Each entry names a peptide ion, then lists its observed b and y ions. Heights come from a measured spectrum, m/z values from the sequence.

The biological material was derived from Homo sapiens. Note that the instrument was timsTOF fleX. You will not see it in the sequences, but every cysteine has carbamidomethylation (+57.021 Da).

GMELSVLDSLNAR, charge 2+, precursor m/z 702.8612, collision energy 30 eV
(318.1118,248) b3+,
(360.1990,464) y3+,
(431.1959,464) b4+,
(473.2831,497) y4+,
(518.2279,458) b5+,
(560.3151,166) y5+,
(617.2963,486) b6+,
(675.3420,701) y6+,
(730.3804,513) b7+,
(788.4261,999) y7+,
(887.4945,574) y8+,
(932.4393,127) b9+,
(974.5266,579) y9+,
(1087.6106,441) y10+,
(1216.6532,337) y11+

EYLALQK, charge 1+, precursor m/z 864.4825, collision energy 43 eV
(275.1714,663) y2+,
(293.1132,360) b2+,
(388.2554,488) y3+,
(406.1973,999) b3+,
(459.2926,607) y4+,
(477.2344,280) b4+,
(572.3766,519) y5+,
(590.3184,647) b5+,
(718.3770,623) b6+,
(735.4399,791) y6+

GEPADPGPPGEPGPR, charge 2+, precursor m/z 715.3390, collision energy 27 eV
(355.1612,599) b4+,
(426.2459,766) y4+,
(470.1881,999) b5+,
(567.2409,644) b6+,
(806.4155,821) y8+,
(818.3679,422) b9+,
(960.4897,644) y10+,
(1004.4319,255) b11+,
(1243.6066,244) y13+

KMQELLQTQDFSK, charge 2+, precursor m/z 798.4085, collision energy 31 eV
(381.2133,999) y3+,
(496.2402,377) y4+,
(630.3279,836) b5+,
(725.3464,612) y6+,
(743.4120,235) b6+,
(853.4050,520) y7+,
(871.4706,387) b7+,
(966.4891,571) y8+,
(1100.5769,642) b9+

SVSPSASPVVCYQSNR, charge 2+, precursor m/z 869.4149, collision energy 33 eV
(376.1939,529) y3+,
(458.2245,901) b5+,
(504.2525,558) y4+,
(529.2617,793) b6+,
(616.2937,999) b7+,
(667.3158,813) y5+,
(713.3464,176) b8+,
(812.4149,852) b9+,
(827.3464,872) y6+,
(911.4833,441) b10+,
(926.4149,764) y7+,
(1025.4833,852) y8+,
(1071.5139,460) b11+,
(1122.5360,872) y9+,
(1209.5681,548) y10+,
(1280.6052,441) y11+,
(1367.6372,764) y12+,
(1464.6899,294) y13+,
(1551.7220,255) y14+

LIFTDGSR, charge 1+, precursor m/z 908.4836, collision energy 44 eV
(227.1754,999) b2+,
(319.1725,768) y3+,
(590.3184,440) b5+,
(647.3399,349) b6+,
(795.3995,489) y7+

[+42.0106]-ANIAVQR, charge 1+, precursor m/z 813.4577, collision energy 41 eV
(341.1819,558) b3+,
(402.2459,804) y3+,
(412.2191,882) b4+,
(473.2831,999) y4+,
(511.2875,973) b5+

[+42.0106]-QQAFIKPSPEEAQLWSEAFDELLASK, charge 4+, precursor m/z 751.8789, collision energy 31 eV
(305.1819,661) y3+,
(630.3246,676) b5+,
(698.3432,676) y12++,
(818.9145,264) y14++,
(898.4543,999) b15++,
(918.9543,551) y16++,
(942.5043,668) b8+,
(983.4756,661) y17++,
(1032.0021,705) y18++

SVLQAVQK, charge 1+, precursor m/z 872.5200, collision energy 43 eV
(374.2398,788) y3+,
(428.2504,999) b4+,
(445.2769,886) y4+,
(499.2875,999) b5+,
(598.3559,535) b6+,
(686.4196,816) y6+,
(726.4145,352) b7+

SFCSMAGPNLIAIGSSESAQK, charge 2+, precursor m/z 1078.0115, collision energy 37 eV
(433.2405,702) y4+,
(649.3151,538) y6+,
(684.2480,307) b6+,
(736.3472,615) y7+,
(741.2695,637) b7+,
(793.3687,121) y8+,
(906.4527,263) y9+,
(952.3652,702) b9+,
(977.4898,472) y10+,
(1090.5739,999) y11+,
(1178.5333,417) b11+,
(1249.5704,736) b12+,
(1362.6544,362) b13+,
(1414.7537,121) y14+,
(1471.7751,483) y15+

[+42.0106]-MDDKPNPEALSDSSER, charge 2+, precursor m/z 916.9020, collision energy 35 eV
(391.1936,999) y3+,
(532.2072,763) b4+,
(680.2845,721) y6+,
(793.3687,680) y7+,
(1090.5011,805) y10+,
(1204.5441,375) y11+,
(1301.5968,278) y12+